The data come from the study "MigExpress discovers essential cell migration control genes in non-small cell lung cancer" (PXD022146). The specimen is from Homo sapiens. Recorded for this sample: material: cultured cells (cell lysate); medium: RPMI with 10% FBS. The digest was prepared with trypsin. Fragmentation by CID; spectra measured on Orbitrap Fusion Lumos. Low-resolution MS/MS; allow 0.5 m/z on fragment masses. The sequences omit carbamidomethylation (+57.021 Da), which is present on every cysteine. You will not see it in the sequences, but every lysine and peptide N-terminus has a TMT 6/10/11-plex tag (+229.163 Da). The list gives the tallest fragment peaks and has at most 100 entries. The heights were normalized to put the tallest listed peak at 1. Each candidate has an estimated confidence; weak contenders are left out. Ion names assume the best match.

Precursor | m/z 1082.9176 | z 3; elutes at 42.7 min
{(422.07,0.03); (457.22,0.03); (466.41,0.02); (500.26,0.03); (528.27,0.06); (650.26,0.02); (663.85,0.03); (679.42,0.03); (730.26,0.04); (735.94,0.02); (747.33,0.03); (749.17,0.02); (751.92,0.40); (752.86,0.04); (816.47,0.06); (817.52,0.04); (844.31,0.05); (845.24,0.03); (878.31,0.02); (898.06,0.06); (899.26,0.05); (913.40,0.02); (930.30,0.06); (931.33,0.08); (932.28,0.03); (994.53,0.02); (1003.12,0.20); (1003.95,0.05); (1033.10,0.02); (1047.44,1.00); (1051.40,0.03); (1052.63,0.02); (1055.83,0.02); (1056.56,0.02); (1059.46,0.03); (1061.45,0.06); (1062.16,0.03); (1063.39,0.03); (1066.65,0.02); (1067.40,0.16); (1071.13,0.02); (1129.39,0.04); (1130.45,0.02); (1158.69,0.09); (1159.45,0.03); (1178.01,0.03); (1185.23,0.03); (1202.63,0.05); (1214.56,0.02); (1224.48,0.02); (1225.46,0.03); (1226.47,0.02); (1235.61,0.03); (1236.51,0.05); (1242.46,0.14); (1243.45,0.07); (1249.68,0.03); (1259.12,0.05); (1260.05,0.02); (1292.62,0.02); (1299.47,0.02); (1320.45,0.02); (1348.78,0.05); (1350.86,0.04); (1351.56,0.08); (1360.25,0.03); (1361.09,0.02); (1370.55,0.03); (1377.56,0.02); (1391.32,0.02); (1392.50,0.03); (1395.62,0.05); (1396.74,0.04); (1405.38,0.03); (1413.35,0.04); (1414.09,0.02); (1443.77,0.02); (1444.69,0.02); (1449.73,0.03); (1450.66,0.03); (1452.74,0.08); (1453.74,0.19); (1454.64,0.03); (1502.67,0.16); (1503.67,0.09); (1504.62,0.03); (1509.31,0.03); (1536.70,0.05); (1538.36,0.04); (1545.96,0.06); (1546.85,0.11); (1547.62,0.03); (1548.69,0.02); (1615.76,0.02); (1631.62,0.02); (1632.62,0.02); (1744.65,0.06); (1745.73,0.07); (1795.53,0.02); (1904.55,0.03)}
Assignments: y3 +SCR at 422.07, y5 +VE at 650.26, y7 +EV at 878.31, y8 +K at 1235.61, y11 +PGL at 1502.67, y11++ at 751.92, y13++ +YE at 898.06, y15++ +PI at 1003.12, y16++ +L at 1059.46, y18++ +PT at 1158.69, y20++ +NS at 1259.12, y21++ +W[+15.9949] at 1360.25, y22++ +A at 1395.62, b2 +IN at 457.22, b3 +A at 528.27, b4 +W[+15.9949] at 730.26, b5 +N at 844.31, b6 +S at 931.33, b8 +PT at 1129.39, b9 +L at 1242.46, b12 +PIY at 1615.76, b13 +E at 1744.65, b17++ at 1185.23, b18++ +E at 1249.68, b21++ +VVE at 1413.35, b23++ +SC at 1536.70, b9-H2O at 1224.48, a3 at 500.26, y21-NH3++ or y21-H2O++ at 1351.56, b5 isotope at 845.24, b6 isotope at 932.28, b8 isotope at 1130.45, b9 isotope at 1243.45, y11 isotope at 1503.67, b13 isotope at 1745.73
Best candidate: INAW[+15.9949]NSPTLPIYEPGLKEVVESCR
How sure: 0.90
PTMs: oxidation on W4; Matched intensity: 41%; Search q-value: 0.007; Protein match: UDP-glucose 6-dehydrogenase (UGDH, O60701); Taxon: Homo sapiens